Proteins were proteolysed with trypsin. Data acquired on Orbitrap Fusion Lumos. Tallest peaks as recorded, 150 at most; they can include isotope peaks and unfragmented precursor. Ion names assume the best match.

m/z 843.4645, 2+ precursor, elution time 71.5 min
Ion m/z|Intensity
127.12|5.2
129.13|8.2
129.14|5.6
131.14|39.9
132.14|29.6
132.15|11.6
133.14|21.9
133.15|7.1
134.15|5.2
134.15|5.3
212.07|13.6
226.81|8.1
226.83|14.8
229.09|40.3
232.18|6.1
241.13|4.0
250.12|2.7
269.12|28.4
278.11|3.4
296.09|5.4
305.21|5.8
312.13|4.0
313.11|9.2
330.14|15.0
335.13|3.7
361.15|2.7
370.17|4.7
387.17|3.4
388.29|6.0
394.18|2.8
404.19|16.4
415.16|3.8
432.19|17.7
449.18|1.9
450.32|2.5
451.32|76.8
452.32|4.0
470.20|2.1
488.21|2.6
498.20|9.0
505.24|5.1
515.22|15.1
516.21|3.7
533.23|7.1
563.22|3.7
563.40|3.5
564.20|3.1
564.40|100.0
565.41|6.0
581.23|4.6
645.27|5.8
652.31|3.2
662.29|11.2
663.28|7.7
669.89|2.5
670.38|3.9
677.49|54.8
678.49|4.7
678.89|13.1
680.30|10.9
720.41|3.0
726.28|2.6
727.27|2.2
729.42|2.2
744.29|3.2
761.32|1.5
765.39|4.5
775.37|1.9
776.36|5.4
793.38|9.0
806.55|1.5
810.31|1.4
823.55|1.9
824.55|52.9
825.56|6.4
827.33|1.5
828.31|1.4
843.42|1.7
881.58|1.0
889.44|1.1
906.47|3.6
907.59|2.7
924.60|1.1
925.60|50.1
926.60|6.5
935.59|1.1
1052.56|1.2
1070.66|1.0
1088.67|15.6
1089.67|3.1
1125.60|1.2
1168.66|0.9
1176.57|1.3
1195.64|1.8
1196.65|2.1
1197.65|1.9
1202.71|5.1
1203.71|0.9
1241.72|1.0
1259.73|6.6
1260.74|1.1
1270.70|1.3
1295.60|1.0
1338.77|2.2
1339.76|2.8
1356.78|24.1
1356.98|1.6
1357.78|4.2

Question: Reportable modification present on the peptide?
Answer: Yes. Modification(s): a TMTpro tag on K12.

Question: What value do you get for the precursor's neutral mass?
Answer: Neutral mass = 2 × (m/z − 1.00728) = 1684.914 Da.

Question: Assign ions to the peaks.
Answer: reporter at 127.12, reporter at 129.13, reporter at 129.14, reporter at 131.14, reporter at 132.14, reporter at 132.15, reporter at 133.14, reporter at 133.15, reporter at 134.15, reporter at 134.15, b2-17 at 212.07, b2 at 229.09, int NY-28 at 250.12, int PGN at 269.12, int NY at 278.11, intact tag at 305.21, b3-18 at 312.13, b3-17 at 313.11, b3 at 330.14, int GNY at 335.13, int NTPG at 370.17, int PGNY at 432.19, y1 at 451.32, y1 13C at 452.32, int PGNYT at 533.23, y2 at 564.40, y2 13C at 565.41, b6-17 at 581.23, y9-18(2+) at 669.89, y9-17(2+) at 670.38, y3 at 677.49, y3 13C at 678.49, y9(2+) at 678.89, int PGNYTF at 680.30, y10-18(2+) at 720.41, y10(2+) at 729.42, b7-17 at 744.29, b7 at 761.32, y4-18 at 806.55, y4 at 824.55, y4 13C at 825.56, y5-18 at 907.59, y5 at 925.60, y5 13C at 926.60, y6-18 at 1070.66, y6 at 1088.67, y6 13C at 1089.67, y7 at 1202.71, y7 13C at 1203.71, y8-18 at 1241.72, y8 at 1259.73, y8 13C at 1260.74, y9-18 at 1338.77, y9-17 at 1339.76, y9 at 1356.78, y9 13C at 1357.78

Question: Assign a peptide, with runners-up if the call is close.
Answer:
1) NNTPGNYTFILK(+304.21) (confident, 99%)

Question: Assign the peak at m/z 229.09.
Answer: m/z 229.09 is identified as b2, representing the first 2 residues (NN), charge 1+.